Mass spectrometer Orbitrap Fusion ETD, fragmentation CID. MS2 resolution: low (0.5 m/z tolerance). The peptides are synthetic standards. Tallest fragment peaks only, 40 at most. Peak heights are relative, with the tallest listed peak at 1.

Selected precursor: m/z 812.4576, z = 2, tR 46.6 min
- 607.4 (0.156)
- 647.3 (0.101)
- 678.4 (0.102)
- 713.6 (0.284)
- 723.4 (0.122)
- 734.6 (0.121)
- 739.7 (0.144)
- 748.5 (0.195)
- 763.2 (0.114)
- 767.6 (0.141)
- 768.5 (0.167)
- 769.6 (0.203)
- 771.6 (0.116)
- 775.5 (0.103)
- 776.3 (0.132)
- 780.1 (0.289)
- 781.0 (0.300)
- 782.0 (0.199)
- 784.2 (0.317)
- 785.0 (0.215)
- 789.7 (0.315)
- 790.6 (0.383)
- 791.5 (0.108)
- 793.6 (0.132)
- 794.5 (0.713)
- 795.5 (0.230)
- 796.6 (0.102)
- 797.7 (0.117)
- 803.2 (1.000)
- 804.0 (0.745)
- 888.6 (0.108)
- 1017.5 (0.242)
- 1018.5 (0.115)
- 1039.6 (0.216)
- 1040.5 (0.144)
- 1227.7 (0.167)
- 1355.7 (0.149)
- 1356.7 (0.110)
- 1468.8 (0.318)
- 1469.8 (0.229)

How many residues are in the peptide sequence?
Peptide length = 13 residues.

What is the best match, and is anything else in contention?
VVWTVFREPIQLH
ID confidence: very high

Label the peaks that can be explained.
{"y5": 607.4, "b11++": 678.4, "y11++": 713.6, "parent-H2O++": 803.2, "b7": 888.6, "b8": 1017.5, "b8 iso1": 1018.5, "y8": 1039.6, "y8 iso1": 1040.5, "b10": 1227.7, "b11": 1355.7, "b11 iso1": 1356.7, "b12": 1468.8, "b12 iso1": 1469.8}

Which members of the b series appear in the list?
b7, b8, b10, b11 and b12.

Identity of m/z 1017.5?
The signal at m/z 1017.5 corresponds to b8, namely the first 8 residues (VVWTVFRE), charge 1+.